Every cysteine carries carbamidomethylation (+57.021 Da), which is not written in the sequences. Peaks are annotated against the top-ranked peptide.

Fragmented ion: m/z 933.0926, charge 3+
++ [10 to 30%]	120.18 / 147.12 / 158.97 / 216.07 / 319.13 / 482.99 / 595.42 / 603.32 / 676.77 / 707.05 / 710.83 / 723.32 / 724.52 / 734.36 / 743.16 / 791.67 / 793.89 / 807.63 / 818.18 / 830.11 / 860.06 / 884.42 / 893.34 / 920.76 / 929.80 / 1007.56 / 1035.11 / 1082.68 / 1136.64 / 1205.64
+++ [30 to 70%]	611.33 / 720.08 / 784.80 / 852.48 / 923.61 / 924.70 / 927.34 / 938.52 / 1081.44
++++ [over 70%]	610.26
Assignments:
mz,ion
147.12,y_1 +K
319.13,y_3 +TA
610.26,y_6 +GAY
723.32,y_7 +L
852.48,y_8 +E
923.61,y_9 +A
1081.44,y_11 +SA
216.07,b_2 +TN
676.77,b_12(2+)
720.08,b_13(2+) +S
710.83,b_13-18(2+)
784.80,b_14-18(2+) or b_14-17(2+)
927.34,precursor-18(3+)
120.18,Imm-F
611.33,y_6 isotope
Candidate: TNPQTEHELGDESFMSAAELGAYTAK (confidence 90%)
Precursor mass error: +0.4 ppm; Share of listed intensity explained: 50%; Cleavages seen: 10 of 25; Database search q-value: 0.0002; Protein's organism: Methylorubrum extorquens

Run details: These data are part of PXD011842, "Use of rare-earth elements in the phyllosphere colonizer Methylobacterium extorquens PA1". Organism(s): Methylorubrum extorquens PA1. Experimental condition: strain: PA1; material: bacterial cells; setting: in planta (Arabidopsis thaliana phyllosphere). Digestion protease: trypsin. The instrument in this experiment was Orbitrap Fusion; ions were fragmented by HCD. Low-resolution MS/MS; allow 0.5 m/z on fragment masses.